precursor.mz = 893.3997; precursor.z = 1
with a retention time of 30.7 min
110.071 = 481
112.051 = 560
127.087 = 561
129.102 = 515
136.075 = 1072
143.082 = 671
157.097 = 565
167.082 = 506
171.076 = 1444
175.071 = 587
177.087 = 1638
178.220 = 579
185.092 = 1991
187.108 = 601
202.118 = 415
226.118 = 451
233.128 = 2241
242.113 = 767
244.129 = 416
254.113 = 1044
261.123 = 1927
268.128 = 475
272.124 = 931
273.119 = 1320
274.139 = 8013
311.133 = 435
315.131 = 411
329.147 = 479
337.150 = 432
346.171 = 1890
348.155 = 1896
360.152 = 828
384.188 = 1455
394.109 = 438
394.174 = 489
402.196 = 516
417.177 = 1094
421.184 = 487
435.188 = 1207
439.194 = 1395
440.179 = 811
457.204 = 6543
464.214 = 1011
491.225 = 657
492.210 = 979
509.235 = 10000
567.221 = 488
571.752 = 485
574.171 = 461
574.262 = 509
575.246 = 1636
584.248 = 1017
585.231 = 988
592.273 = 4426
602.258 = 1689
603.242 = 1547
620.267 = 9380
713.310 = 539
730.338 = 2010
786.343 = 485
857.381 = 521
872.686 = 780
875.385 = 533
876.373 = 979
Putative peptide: YPSSGQPSA (almost certain)
Mods: none; Formula: C38H56N10O15; Monoisotopic mass: 892.3927 Da; Error: -0.3 ppm; Share of listed intensity explained: 65%; Backbone bonds with an ion: 7 of 8; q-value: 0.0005; Protein match: Galectin-3 (LGALS3, P17931)
Labelled peaks:
y2: 177.087
y3: 274.139
y4: 402.196
y8: 730.338
b2: 261.123
b3: 348.155
b4: 435.188
b5: 492.210
b6: 620.267
y4-H2O: 384.188
y8-NH3: 713.310
b4-H2O: 417.177
b6-H2O: 602.258
b6-NH3: 603.242
b8-H2O: 786.343
a2: 233.128
a5: 464.214
a6: 592.273
precursor-H2O: 875.385
precursor-NH3: 876.373
internal PS-CO: 157.097
internal PS-H2O: 167.082
internal SS: 175.071
internal PS: 185.092
internal QP: 226.118
internal PSS-H2O: 254.113
internal PSS: 272.124
internal SGQ: 273.119
internal PSSG: 329.147
internal SSGQ: 360.152
internal PSSGQ: 457.204
imm Y: 136.075

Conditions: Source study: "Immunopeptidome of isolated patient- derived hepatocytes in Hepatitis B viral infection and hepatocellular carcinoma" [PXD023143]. Organism of origin: Homo sapiens. Experimental condition: extract: HLA-I bound peptides (immunoprecipitation). Note that the peptides were measured with no protease digestion. Acquisition: HCD on Orbitrap Fusion Lumos.